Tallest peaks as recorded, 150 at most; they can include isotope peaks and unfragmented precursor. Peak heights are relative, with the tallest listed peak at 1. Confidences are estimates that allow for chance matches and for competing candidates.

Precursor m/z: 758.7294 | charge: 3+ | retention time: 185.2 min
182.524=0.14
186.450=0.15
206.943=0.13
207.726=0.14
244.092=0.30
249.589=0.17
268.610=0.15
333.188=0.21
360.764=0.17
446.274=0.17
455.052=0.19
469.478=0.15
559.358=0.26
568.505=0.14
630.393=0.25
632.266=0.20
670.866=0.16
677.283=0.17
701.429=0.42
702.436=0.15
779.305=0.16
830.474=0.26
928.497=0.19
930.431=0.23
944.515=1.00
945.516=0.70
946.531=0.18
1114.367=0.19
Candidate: STPGFSGADLANLVNEAALLASR (90%)
Mods: none; Monoisotopic mass: 2273.1652 Da; Precursor mass error: +0.5 ppm; Intensity explained: 55%; Protein match: ATP-dependent zinc metalloprotease FtsH (ftsH-2, Q8KFM5); Residues: 409-431; Taxon: Chlorobaculum tepidum; Neutral mass: 2273.166 Da; Residues whose order the peaks leave open: S1-V14, A21-R23
Fragment ions: y9+ = 944.515 | y9+ iso1 = 945.516 | y7+ = 701.429 | int. NE = 244.092 | y5+ = 559.358 | y8+ = 830.474 | y6+ = 630.393 | y3+ = 333.188 | y4+ = 446.274 | y7+ iso1 = 702.436

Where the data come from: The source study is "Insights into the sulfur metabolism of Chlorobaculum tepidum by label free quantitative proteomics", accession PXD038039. The origin of the sample is Chlorobaculum tepidum TLS. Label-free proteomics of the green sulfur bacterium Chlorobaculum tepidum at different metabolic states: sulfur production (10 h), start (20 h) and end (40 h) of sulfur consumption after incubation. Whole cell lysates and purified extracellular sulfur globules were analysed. Experimental condition: material: whole cell lysate; time: 40 hours post incubation. The enzyme used for digestion was trypsin. The method of fragmentation was HCD.